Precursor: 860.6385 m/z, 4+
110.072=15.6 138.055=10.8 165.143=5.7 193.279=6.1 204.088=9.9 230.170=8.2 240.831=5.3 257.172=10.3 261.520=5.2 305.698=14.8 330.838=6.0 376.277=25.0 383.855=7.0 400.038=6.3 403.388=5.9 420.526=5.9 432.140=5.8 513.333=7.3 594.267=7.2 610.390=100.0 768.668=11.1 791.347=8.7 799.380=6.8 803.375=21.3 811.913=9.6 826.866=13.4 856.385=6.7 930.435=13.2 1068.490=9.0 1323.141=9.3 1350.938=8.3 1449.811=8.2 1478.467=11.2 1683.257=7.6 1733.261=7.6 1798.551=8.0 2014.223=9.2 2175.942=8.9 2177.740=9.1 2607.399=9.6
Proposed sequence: [TMT6plex]-TDNAGDQHGGGGGGGGGAGAAGGGGGGENYDDPHK[TMT6plex]
ID confidence: weak, 60%
Observed mass: 3438.525 Da
Marked peaks:
immonium H 110.072
intact tag 230.170
y2++ 257.172
y3++ 305.698
y1+ 376.277
y2+ 513.333
y3+ 610.390
b17++ 791.347
b6+ 803.375
b18++ 826.866
p-NH3++++ 856.385
b8+ 1068.490
b27-H2O+ 2175.942

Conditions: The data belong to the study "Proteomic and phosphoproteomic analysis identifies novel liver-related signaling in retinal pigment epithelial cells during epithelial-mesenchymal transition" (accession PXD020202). The sample was sourced from Homo sapiens. Conditions of this sample: strain: hiPSC-derived retinal pigment epithelium (from IMR-90 fibroblast iPSCs); material: cells. The digestion used trypsin. The mass spectrometer was Q Exactive. Fragments with a clear isotope pattern were recalculated as singly charged ions.